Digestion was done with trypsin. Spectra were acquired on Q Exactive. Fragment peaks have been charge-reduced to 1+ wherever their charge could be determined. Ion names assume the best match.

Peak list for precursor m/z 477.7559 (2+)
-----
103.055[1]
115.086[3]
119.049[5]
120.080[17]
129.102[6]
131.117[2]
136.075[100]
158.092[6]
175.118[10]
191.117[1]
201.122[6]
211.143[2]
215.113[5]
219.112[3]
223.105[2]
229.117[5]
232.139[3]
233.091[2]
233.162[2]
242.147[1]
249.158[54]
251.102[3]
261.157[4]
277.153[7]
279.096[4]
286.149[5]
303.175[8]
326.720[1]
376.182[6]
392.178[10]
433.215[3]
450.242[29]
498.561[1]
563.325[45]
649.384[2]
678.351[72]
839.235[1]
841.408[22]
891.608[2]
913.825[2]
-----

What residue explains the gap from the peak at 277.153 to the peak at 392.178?
Observed 115.025, residue mass 115.027, matched to aspartate (D).

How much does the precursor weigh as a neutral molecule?
By the relation M = (m/z − 1.00728) × 2, M is 953.497 Da.

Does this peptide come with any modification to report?
No.

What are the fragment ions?
136.08: Imm-Y, 678.35: y6, 249.16: a2, 563.33: y5, 450.24: y4, 841.41: y7, 120.08: Imm-F, 392.18: b3, 175.12: y1, 303.18: y3, 277.15: b2, 376.18: int. DIF, 158.09: y1-NH3, 201.12: int. DI-CO, 215.11: y2-NH3, 229.12: int. DI, 286.15: y3-NH3, 261.16: int. IF, 279.10: int. YD, 251.10: int. YD-CO, 433.22: y4-NH3, 232.14: y2, 219.11: int. FA, 233.16: int. IF-CO, 191.12: int. FA-CO

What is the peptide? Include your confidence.
LYDIFAGR
Assignment confidence: firm, 99%

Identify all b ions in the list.
b2 and b3.

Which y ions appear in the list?
y1, y2, y3, y4, y5, y6 and y7.

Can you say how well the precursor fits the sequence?
Error +0.2 ppm vs. calculated m/z 477.7558.